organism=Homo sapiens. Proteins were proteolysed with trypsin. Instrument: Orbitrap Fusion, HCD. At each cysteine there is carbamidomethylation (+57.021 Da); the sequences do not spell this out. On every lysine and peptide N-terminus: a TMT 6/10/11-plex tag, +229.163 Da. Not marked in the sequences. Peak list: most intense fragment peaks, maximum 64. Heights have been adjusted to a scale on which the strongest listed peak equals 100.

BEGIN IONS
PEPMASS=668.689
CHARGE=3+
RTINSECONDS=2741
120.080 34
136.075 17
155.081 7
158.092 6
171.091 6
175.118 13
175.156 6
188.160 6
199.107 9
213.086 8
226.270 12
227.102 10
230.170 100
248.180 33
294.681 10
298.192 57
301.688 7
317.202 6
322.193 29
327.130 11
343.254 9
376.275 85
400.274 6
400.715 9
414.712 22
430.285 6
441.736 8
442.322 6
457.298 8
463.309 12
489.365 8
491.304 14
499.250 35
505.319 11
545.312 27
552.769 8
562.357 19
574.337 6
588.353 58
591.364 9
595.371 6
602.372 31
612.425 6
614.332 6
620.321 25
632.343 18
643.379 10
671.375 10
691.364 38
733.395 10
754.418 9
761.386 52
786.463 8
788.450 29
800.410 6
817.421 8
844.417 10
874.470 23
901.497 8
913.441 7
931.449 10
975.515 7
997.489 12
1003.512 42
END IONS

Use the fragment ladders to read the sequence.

Neutral precursor mass: 2003.045 Da, from m/z 668.689 at charge 3+.

From a start of water plus a proton (19.018), the y ions read from the C-terminal end:
y1 376.275: +357.257 = K(+229.16)
y2 491.304: +115.029 = D
y3 588.353: +97.049 = P
y5 817.421: +229.068 = a gap (could be D + N, in either order)
Last y ion to whole peptide (MH+): 1186.63 = a stretch of undetermined residues

From the N-terminus, the b series, with one proton (1.007) as its origin:
b1 317.202: +316.195 = S with the terminal +229.16
b2 430.285: +113.083 = L/I
b3 545.312: +115.027 = D
b4 632.343: +87.031 = S
b5 761.386: +129.043 = E
b6 874.470: +113.084 = L/I
b7 1003.512: +129.042 = E

Between the cleavages of b 1003.512 and y 817.421, by the precursor mass: 184.13 = a gap (could be A + L/I, in either order)

So far the sequence reads SLDSELE<184.13><229.068>PDK, with masses in place of the unread parts. I and L are not distinguished.

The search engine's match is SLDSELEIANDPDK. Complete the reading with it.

Gap 184.13 -> IA (184.121)
Gap 229.068 -> ND (229.070)
Peptide mass: 2003.046 Da (calculated).

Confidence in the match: confident, 99%
Fragment annotation: 376.275 [y1] | 491.304 [y2] | 588.353 [y3] | 294.681 [y3++] | 817.421 [y5] | 317.202 [b1] | 430.285 [b2] | 545.312 [b3] | 632.343 [b4] | 761.386 [b5] | 874.470 [b6] | 1003.512 [b7] | 614.332 [b4-H2O] | 733.395 [a5] | 975.515 [a7] | 327.130 [internal NDP] | 230.170 [cleaved tag]